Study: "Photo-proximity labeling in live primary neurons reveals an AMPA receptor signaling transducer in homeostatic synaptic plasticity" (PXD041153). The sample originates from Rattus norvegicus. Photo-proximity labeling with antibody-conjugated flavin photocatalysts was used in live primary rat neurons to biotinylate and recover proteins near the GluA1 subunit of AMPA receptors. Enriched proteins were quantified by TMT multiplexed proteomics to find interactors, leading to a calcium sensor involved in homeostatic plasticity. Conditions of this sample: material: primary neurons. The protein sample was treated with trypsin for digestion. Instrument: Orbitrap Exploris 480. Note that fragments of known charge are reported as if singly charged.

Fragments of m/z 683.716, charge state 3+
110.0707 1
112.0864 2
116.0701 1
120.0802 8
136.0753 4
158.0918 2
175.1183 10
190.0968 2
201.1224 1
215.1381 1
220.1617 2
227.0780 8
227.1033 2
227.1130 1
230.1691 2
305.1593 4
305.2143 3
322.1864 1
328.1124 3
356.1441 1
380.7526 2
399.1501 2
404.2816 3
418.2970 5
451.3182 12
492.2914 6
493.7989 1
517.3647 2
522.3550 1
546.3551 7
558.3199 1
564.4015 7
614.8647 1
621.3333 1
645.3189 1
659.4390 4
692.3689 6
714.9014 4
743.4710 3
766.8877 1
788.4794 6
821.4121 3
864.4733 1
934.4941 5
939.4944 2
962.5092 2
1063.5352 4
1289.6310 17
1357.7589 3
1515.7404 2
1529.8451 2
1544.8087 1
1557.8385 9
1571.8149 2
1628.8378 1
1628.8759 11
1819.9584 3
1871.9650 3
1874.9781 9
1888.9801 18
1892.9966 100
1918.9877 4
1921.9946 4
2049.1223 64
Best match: [+304.2071]-VLSRPEELEAEAVFR (high)
Chemical formula: C85[13C]7H150N22[15N]2O28
Calculated monoisotopic mass: 2048.1227 Da
Backbone bonds with an ion: 12 of 14
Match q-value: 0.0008
Species: Rattus norvegicus
Measured neutral mass: 2048.126 Da
Order not fixed by the main ion series: S3-R4, P5-E6
Annotated peaks:
110.0707 1 unassigned
112.0864 2 Imm-R-NH3
116.0701 1 unassigned
120.0802 8 Imm-F
136.0753 4 unassigned
158.0918 2 y1-NH3
175.1183 10 y1
190.0968 2 unassigned
201.1224 1 unassigned
215.1381 1 unassigned
220.1617 2 unassigned
227.0780 8 unassigned
227.1033 2 unassigned
227.1130 1 unassigned
230.1691 2 unassigned
305.1593 4 y2-NH3
305.2143 3 intact tag
322.1864 1 y2
328.1124 3 unassigned
356.1441 1 PEE internal
380.7526 2 b4++
399.1501 2 unassigned
404.2816 3 b1
418.2970 5 unassigned
451.3182 12 unassigned
492.2914 6 y4
493.7989 1 b6++
517.3647 2 b2
522.3550 1 unassigned
546.3551 7 unassigned
558.3199 1 b7++
564.4015 7 unassigned
614.8647 1 b8++
621.3333 1 y5
645.3189 1 y11++
659.4390 4 unassigned
692.3689 6 y6
714.9014 4 b10++
743.4710 3 b4-NH3
766.8877 1 y13++
788.4794 6 unassigned
821.4121 3 y7
864.4733 1 b13++
934.4941 5 y8
939.4944 2 unassigned
962.5092 2 unassigned
1063.5352 4 y9
1289.6310 17 y11
1357.7589 3 b9
1515.7404 2 y13-NH3
1529.8451 2 a11
1544.8087 1 unassigned
1557.8385 9 b11
1571.8149 2 unassigned
1628.8378 1 unassigned
1628.8759 11 b12
1819.9584 3 unassigned
1871.9650 3 unassigned
1874.9781 9 unassigned
1888.9801 18 unassigned
1892.9966 100 unassigned
1918.9877 4 unassigned
1921.9946 4 unassigned
2049.1223 64 precursor